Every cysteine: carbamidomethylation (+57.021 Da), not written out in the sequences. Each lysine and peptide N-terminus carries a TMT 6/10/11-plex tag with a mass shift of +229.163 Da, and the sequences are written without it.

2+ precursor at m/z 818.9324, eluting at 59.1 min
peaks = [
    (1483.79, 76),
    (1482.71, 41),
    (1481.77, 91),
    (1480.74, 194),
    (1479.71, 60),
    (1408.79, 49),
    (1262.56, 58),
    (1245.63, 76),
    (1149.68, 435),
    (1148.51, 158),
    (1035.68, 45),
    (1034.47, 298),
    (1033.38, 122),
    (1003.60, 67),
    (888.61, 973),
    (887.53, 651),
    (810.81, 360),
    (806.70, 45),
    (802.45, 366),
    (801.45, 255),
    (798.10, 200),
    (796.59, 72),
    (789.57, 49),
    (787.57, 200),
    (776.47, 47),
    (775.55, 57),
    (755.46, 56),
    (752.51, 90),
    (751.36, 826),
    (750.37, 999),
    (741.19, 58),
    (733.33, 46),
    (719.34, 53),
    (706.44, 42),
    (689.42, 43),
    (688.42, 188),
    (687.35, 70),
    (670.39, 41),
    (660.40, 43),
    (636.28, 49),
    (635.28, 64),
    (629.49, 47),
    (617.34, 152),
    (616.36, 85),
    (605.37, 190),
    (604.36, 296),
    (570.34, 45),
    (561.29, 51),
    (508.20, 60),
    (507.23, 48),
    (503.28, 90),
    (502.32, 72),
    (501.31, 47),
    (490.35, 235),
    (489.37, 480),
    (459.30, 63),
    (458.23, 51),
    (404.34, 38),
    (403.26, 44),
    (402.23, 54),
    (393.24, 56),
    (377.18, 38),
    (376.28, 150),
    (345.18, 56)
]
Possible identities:
- YNQDPADDLK: high, 99%
PTMs: only the fixed ones; Formula: C66[13C]8H115N15[15N]2O24; Monoisotopic mass: 1635.8510 Da; Error: -0.5 ppm; Share of listed intensity explained: 36%; Cleavages seen: 8 of 9; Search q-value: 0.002; Protein match: IgGFc-binding protein (FCGBP, Q9Y6R7); Species: Homo sapiens; Observed mass: 1635.850 Da; Residues the ladder does not order: P5-A6
Assigned peaks:
376.28 y1+
489.37 y2+
604.36 y3+
719.34 y4+
887.53 y6+
393.24 b1+
507.23 b2+
635.28 b3+
750.37 b4+
1033.38 b7+
1148.51 b8+
617.34 b3-H2O+
733.33 b4-NH3+
810.81 prec-NH3++
377.18 y1+ isotope

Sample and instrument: Species: Homo sapiens. Sample details: material: bronchoalveolar lavage fluid supernatant; mixed groups: active TB pretreatment and end of treatment in one TMT set; extract: albumin and IgG depleted, C18 StageTip fractionated peptides; fraction: fraction 2. Peptides were generated by digestion with trypsin. Fragmentation by CID; spectra measured on Orbitrap Fusion Lumos. The fragment scans are low resolution (about ±0.5 m/z).